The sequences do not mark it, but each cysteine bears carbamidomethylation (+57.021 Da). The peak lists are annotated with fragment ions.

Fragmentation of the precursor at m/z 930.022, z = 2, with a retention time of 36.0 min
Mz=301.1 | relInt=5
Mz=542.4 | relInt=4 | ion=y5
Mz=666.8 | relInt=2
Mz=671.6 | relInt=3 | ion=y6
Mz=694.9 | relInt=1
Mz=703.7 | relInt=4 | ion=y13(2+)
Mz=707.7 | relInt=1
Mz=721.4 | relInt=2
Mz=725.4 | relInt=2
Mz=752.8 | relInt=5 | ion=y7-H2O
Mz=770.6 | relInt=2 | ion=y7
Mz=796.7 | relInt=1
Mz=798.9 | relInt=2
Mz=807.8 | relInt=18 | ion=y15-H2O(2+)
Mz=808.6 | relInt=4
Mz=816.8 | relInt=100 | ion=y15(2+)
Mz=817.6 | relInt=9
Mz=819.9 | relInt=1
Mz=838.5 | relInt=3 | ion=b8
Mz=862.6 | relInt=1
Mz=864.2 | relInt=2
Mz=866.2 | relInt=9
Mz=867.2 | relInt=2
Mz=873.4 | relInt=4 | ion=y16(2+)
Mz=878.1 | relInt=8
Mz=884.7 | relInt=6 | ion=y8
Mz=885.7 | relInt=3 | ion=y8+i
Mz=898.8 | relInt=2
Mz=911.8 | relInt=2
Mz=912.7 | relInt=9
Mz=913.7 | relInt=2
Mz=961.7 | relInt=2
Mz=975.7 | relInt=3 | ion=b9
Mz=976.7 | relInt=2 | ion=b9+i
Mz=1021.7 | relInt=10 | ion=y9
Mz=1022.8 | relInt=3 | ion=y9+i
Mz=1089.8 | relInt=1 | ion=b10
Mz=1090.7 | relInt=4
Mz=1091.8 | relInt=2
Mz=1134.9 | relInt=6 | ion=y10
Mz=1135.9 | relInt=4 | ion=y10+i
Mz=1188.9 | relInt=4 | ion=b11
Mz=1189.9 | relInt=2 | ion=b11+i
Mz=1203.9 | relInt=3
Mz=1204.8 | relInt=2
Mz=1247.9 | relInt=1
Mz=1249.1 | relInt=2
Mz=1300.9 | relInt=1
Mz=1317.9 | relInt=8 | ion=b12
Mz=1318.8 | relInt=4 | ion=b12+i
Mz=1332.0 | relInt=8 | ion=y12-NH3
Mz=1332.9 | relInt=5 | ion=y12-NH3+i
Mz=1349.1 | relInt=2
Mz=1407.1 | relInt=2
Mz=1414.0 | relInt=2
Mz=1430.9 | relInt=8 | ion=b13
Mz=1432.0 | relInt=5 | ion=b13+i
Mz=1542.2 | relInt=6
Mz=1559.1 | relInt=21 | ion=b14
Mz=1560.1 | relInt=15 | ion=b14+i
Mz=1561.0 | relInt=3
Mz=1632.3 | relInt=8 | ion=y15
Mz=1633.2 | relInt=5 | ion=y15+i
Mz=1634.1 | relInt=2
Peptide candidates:
  NIPEGTLLHNVELKPGK (99%)
Mods: none | Formula: C83H139N23O25 | Calculated mass: 1858.0312 Da | Intensity explained: 73% | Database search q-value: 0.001 | Source protein: Large ribosomal subunit protein uL2 (rplB, Q6MSM8) | Position in protein: 136-152 | Neutral mass: 1858.029 Da | Residues whose order the peaks leave open: P3-E4, G5-L7, P15-K17

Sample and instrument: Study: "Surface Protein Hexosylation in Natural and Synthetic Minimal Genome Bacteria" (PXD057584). Species listed for the study: Mycoplasmoides genitalium G37 and Mycoplasma mycoides subsp. capri str. GM12. Sample conditions: strain: JCVI-Syn3A; material: membrane-enriched cell fraction; genotype: synthetic minimal genome; medium: SP4 medium with 3 mg/mL maltose; time: stationary phase; extract: trypsin/Lys-C digest, C18 cleanup. Digest: trypsin. The measurements were made on LTQ Orbitrap Velos Pro. Fragments were measured at unit resolution, so match them within 0.5 m/z.